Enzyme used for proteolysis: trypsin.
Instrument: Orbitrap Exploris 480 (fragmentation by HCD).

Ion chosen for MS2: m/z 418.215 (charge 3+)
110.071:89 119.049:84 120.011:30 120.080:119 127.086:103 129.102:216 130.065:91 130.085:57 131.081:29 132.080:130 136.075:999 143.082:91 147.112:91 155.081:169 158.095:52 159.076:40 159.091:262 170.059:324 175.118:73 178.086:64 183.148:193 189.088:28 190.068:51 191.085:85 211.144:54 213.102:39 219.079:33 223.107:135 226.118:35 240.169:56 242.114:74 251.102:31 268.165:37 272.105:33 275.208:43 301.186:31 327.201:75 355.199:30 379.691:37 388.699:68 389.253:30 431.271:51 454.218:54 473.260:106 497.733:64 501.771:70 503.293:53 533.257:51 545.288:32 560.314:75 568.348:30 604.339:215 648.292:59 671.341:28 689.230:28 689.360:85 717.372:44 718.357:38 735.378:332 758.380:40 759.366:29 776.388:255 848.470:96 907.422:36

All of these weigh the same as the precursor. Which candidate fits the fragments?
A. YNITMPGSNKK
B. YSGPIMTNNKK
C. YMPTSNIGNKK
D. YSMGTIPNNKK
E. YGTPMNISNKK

The answer is B, YSGPIMTNNKK.

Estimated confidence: confident
Fragment annotation: {"129.10": "y1-H2O+", "130.09": "y1-NH3+", "136.08": "imm(Y)", "147.11": "y1+", "223.11": "a2+", "242.11": "internal SGP", "251.10": "b2+", "268.17": "internal GPI", "275.21": "y2+", "355.20": "internal SGPI", "389.25": "y3+", "473.26": "y8++", "501.77": "y9++", "503.29": "y4+", "545.29": "y10++", "604.34": "y5+", "717.37": "y6-H2O+", "718.36": "y6-NH3+", "735.38": "y6+", "848.47": "y7+"}
Further peaks fit a co-eluting peptide: WASMSEEQRK (3+), giving y3+ 431.27, y4+ 560.31, y6+ 776.39, y7+ 907.42